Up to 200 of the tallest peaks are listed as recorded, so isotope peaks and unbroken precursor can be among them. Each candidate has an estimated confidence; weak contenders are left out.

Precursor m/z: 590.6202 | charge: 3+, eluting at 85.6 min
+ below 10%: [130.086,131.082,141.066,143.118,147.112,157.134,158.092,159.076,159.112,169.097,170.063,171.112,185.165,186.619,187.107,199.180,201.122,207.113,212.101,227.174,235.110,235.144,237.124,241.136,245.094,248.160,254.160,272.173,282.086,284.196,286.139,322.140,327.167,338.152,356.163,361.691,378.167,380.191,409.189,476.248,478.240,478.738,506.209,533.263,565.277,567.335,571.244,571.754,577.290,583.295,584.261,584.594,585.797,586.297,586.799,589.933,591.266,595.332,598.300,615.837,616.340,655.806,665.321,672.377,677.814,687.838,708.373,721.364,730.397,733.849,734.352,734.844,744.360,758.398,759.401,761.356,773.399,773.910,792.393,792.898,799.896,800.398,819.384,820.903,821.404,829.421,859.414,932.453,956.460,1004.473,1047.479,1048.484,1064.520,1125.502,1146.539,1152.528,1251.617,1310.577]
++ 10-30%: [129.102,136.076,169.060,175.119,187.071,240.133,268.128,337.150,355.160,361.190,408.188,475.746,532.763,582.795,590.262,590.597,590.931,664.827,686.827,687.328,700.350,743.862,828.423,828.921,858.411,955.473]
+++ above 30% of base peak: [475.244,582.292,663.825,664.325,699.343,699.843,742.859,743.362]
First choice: EGVSAYVDIDRFNER
Conf.: 0.99
Also possible: none
Theoretical neutral mass: 1768.8380 Da; Cleavages seen: 12 of 14; Protein: Acetyltransferase (BATR1942_08570, A0ABN3ZB31); Taxon: Bacillus atrophaeus; Neutral mass: 1768.839 Da
Fragment ions:
y12^2: 742.86
y10^2: 663.83
y12^2 iso1: 743.36
y10^2 iso1: 664.33
y11^2: 699.34
y11^2 iso1: 699.84
y7^2: 475.24
y9^2: 582.29
immonium Y: 136.08
y12^2 iso2: 743.86
y5^2: 361.19
b2: 187.07
y1: 175.12
y10^2 iso2: 664.83
b2-18: 169.06
y7^2 iso1: 475.75
y9^2 iso1: 582.80
b4-18: 355.16
y8^2: 532.76
b3-18: 268.13
y11^2 iso2: 700.35
y8^2 iso1: 533.26
y8-17: 1047.48
b13^2: 733.85
y5^2 iso1: 361.69
y13^2: 792.39
y14^2: 820.90
y14^2 iso1: 821.40
y13^2 iso1: 792.90
y6-17: 819.38
y12^2 iso3: 744.36
y9^2 iso2: 583.30
b13^2 iso1: 734.35
int. SAY: 322.14
a2: 159.08
int. VS: 187.11
y8-17 iso1: 1048.48
y5: 721.36
int. VS-18: 169.10
int. VS-28: 159.11
y9-17: 1146.54
y4: 565.28
y7^2 iso2: 476.25
y8: 1064.52
y7-17: 932.45
int. AY: 235.11
int. AY-28: 207.11
b4-18 iso1: 356.16
int. YVD: 378.17
y1-17: 158.09
b2-18 iso1: 170.06
b3: 286.14

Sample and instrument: In terms of species, the sample is from Bacillus atrophaeus ATCC 9372. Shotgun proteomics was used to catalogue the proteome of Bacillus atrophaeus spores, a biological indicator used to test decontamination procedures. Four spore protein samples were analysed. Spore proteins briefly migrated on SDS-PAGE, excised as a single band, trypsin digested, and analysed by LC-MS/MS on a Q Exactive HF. Sample conditions: strain: ATCC 9372; material: spores; extract: SDS-PAGE single band, trypsin digest. Protease for the digest: trypsin. Measurements were performed with Q Exactive HF as the instrument.